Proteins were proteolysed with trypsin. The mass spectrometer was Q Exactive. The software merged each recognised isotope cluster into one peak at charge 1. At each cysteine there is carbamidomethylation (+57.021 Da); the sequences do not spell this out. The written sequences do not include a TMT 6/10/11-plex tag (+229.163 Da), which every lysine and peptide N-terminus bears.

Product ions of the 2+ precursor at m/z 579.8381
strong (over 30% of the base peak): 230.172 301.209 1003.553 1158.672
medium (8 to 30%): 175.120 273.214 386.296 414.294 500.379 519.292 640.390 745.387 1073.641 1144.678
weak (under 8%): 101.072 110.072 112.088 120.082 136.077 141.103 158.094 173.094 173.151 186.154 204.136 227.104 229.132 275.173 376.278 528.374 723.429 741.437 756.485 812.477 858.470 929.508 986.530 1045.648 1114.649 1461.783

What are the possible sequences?
AIPETATAR
P(correct): 99%

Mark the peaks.
112.09 -> imm R-NH3, 158.09 -> y(1)-NH3, 175.12 -> y(1), 229.13 -> y(2)-NH3, 230.17 -> intact tag, 273.21 -> a(1), 301.21 -> b(1), 386.30 -> a(2), 414.29 -> b(2), 519.29 -> y(5), 640.39 -> b(4), 723.43 -> b(5)-H2O, 741.44 -> b(5), 745.39 -> y(7), 812.48 -> b(6), 858.47 -> y(8), 1158.67 -> p

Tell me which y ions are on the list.
y1, y5, y7 and y8.

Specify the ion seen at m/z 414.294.
The identity of the m/z 414.294 peak is b(2): the first 2 residues (AI), charge 1+.

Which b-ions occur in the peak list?
b1, b2, b4, b5 and b6.

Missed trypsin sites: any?
Missed sites: 0.